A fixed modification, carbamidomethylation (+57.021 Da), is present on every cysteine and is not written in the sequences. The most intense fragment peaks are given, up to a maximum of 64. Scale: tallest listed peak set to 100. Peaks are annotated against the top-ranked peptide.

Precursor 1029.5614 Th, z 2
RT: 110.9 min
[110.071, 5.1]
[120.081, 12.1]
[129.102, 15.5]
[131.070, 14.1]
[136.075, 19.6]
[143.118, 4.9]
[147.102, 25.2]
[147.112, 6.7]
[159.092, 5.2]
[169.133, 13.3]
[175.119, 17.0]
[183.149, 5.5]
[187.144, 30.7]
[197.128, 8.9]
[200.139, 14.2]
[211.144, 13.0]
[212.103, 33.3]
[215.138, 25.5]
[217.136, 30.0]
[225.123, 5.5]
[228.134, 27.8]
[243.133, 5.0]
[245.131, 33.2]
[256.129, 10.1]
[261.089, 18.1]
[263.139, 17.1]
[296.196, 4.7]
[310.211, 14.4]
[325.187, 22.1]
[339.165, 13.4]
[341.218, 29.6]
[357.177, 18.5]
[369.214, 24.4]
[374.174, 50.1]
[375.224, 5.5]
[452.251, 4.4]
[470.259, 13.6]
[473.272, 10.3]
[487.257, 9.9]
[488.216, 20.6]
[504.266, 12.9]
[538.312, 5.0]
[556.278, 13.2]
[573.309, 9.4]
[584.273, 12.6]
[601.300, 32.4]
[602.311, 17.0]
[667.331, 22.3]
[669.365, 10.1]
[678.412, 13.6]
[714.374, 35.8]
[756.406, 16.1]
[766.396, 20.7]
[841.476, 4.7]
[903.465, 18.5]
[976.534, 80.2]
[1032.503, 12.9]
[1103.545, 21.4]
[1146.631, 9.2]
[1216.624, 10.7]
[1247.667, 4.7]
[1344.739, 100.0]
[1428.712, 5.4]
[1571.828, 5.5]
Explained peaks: 147.112 y1 | 375.224 y3 | 504.266 y4 | 667.331 y5 | 766.396 y6 | 976.534 y8 | 1146.631 y10 | 1344.739 y12 | 245.131 b2 | 374.174 b3 | 487.257 b4 | 601.300 b5 | 129.102 y1-18 | 584.273 b5-17 | 217.136 a2 | 573.309 a5 | 183.149 internal LP-28 | 200.139 internal LN-28 | 211.144 internal LP | 215.138 internal EL-28 | 225.123 internal EL-18 | 228.134 internal LN | 243.133 internal EL | 256.129 internal PTG | 261.089 internal ME | 263.139 internal VY | 310.211 internal PIV | 325.187 internal NLP | 339.165 internal ELN-18 | 341.218 internal LNL | 357.177 internal ELN | 369.214 internal LPTG | 470.259 internal ELNL | 473.272 internal PIVY | 488.216 internal MELN | 136.075 Y immonium
Interpretation: IMELNLPTGIPIVYELDK, probability 0.99
Modified residues: none | Mass error: -1.8 ppm | Share of listed intensity explained: 68% | Cleavage: one end was not made by the enzyme

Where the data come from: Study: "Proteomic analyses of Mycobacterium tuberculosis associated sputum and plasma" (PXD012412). Species listed for the study: Mycobacterium tuberculosis and Homo sapiens. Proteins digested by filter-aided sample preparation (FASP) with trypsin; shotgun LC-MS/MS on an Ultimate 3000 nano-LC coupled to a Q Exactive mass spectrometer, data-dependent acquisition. Sample conditions: extract: FASP tryptic digest. The protease here was trypsin. The spectra come from Q Exactive, and fragmentation was by HCD.